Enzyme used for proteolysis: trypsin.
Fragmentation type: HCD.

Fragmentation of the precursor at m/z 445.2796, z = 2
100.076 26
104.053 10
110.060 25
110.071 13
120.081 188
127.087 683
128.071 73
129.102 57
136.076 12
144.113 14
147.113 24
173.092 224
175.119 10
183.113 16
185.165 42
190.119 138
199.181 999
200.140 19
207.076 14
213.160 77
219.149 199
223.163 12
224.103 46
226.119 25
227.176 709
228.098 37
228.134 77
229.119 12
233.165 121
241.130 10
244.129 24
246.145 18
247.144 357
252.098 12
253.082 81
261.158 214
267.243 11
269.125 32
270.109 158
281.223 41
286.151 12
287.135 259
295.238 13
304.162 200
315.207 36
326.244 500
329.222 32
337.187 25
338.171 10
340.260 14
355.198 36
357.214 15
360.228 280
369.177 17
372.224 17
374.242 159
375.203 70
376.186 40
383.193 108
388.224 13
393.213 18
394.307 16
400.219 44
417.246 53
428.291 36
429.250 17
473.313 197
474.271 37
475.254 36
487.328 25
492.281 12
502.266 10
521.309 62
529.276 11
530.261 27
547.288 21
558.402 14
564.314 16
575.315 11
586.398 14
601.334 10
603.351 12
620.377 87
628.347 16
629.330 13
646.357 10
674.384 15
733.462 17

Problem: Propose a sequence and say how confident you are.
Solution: {"VFILLER": "95%"}

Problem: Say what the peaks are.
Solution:
247.144,b2
360.228,b3
287.135,y2-NH3
304.162,y2
219.149,a2
473.313,b4
120.081,imm. F
374.242,internal FIL
417.246,y3
400.219,y3-NH3
487.328,internal FILL
586.398,b5
340.260,internal ILL
558.402,a5
286.151,y2-H2O
175.119,y1

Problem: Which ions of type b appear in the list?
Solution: b2, b3, b4 and b5.

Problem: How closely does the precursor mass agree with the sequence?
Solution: The error is +1.5 ppm, given a calculated m/z of 445.2789.